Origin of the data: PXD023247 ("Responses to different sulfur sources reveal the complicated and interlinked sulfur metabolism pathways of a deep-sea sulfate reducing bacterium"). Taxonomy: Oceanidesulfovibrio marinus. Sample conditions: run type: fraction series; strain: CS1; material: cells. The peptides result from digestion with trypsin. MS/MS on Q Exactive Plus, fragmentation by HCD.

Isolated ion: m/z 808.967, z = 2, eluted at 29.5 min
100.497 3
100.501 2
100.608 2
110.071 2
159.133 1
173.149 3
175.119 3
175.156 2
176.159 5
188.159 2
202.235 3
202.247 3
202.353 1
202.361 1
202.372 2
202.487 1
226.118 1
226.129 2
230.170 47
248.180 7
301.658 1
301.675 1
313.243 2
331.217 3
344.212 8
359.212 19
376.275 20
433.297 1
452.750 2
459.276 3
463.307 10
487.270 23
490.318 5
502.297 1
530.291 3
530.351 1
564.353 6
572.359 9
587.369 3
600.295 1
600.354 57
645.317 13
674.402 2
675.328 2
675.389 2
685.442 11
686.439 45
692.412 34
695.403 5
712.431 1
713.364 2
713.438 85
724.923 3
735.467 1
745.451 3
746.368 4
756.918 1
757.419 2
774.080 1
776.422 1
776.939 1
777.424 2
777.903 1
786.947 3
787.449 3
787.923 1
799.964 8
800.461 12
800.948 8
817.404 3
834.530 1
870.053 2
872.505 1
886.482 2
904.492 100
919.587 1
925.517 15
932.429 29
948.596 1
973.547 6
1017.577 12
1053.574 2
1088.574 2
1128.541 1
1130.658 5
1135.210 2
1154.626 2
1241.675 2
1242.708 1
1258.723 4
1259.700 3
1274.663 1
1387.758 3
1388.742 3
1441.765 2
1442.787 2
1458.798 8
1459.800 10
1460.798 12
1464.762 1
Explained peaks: 376.275 y1, 463.307 y2, 564.353 y3, 692.412 y4, 904.492 y6, 452.750 y6^2, 1017.577 y7, 1130.658 y8, 1258.723 y9, 359.212 b1, 487.270 b2, 600.354 b3, 713.438 b4, 925.517 b6, 1053.574 b7, 1154.626 b8, 674.402 y4-H2O, 675.389 y4-NH3, 886.482 y6-H2O, 331.217 a1, 459.276 a2, 572.359 a3, 685.442 a4, 799.964 precursor-H2O^2, 230.170 cleaved tag, 800.461 precursor-H2O^2 13C
ID: (+229.16)-EQLIPDQTSK(+229.16)
Estimated confidence: 0.99
Mods: a TMT 6/10/11-plex tag on the N-terminus and a TMT 6/10/11-plex tag on K10 | Elemental formula: C65[13C]8H123N15[15N]2O23 | Theoretical neutral mass: 1615.9187 Da | Backbone bonds with an ion: 8 of 9 | From protein: NADPH-dependent glutamate synthase (gltA, A0ABX6NG49) | Protein's organism: Oceanidesulfovibrio marinus | Measured neutral mass: 1615.919 Da